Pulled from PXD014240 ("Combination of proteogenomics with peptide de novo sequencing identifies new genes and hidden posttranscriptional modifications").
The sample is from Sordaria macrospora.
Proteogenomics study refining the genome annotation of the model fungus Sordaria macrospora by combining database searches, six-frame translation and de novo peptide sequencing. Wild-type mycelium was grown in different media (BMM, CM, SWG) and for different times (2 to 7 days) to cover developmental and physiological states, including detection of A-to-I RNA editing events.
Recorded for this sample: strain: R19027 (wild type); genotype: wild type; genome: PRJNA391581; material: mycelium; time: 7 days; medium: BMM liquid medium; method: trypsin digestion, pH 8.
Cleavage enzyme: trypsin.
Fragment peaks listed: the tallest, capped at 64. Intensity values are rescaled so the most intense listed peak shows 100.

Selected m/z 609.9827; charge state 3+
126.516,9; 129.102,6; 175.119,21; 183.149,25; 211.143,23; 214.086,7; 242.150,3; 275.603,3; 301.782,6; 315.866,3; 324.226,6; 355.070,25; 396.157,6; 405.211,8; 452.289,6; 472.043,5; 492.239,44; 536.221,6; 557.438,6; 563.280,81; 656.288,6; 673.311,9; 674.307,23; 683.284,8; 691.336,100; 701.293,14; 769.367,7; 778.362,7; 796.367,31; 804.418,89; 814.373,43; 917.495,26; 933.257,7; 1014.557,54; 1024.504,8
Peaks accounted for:
m/z 175.119: y1 +R
m/z 405.211: y3 +TE
m/z 492.239: y4 +S
m/z 563.280: y5 +A
m/z 691.336: y6 +Q
m/z 804.418: y7 +L
m/z 917.495: y8 +L
m/z 1014.557: y9 +P
m/z 396.157: b3 +FM[Oxidation]T
m/z 701.293: b6 +SAF
m/z 814.373: b7 +L
m/z 1024.504: b9 +PL
m/z 674.307: y6-NH3
m/z 536.221: b5-H2O
m/z 683.284: b6-H2O
m/z 796.367: b7-H2O
m/z 183.149: int. LP-CO
m/z 211.143: int. LP
m/z 242.150: int. LQ
m/z 324.226: int. LPL
Call: FM[Oxidation]TSAFLPLLQASTER
Posterior probability: 99%
Precursor error: +1.4 ppm | Explained intensity: 85% | Cleavages seen: 10 of 15 | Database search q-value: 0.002 | Protein match: Uncharacterized protein (SMACR_06851, A0A8S8ZPC3) | Location: 219-234 | Cleavage: one end was not made by the enzyme